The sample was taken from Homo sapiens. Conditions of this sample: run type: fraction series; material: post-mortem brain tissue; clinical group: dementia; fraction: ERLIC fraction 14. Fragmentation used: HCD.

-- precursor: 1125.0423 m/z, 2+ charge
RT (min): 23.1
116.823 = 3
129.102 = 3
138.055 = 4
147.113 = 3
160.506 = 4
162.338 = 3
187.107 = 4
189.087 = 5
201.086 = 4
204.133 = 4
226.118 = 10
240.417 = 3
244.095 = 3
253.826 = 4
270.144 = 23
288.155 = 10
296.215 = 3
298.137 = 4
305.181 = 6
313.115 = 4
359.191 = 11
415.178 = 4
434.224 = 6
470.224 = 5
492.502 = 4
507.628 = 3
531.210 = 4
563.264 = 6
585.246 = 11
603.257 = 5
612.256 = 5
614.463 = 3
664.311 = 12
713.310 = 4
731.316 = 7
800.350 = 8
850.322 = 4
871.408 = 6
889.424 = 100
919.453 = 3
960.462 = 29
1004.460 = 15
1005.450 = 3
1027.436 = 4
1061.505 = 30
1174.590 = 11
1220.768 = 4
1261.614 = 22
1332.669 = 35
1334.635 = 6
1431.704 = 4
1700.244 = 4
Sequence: TSVAEDQSVASLTAPQTEETGK 99%
Modifications: none
Molecular formula: C92H153N25O40
Error: -0.3 ppm
Explained intensity: 78%
From protein: Microtubule-associated protein 1A (MAP1A, P78559)
Location: 843-864
Organism: Homo sapiens
Assigned peaks: y(1)-H2O = 129.10 | y(1) = 147.11 | y(2)-NH3 = 187.11 | b(2) = 189.09 | int(AE) = 201.09 | y(2) = 204.13 | int(PQ) = 226.12 | b(3)-H2O = 270.14 | b(3) = 288.16 | y(3) = 305.18 | b(4) = 359.19 | int(VAED) = 415.18 | y(4) = 434.22 | b(5)-H2O = 470.22 | y(5) = 563.26 | b(6)-H2O = 585.25 | b(6) = 603.26 | y(6) = 664.31 | b(7)-H2O = 713.31 | b(7) = 731.32 | y(8)-H2O = 871.41 | y(8) = 889.42 | y(9) = 960.46 | y(10) = 1061.51 | y(11) = 1174.59 | y(12) = 1261.61 | y(13) = 1332.67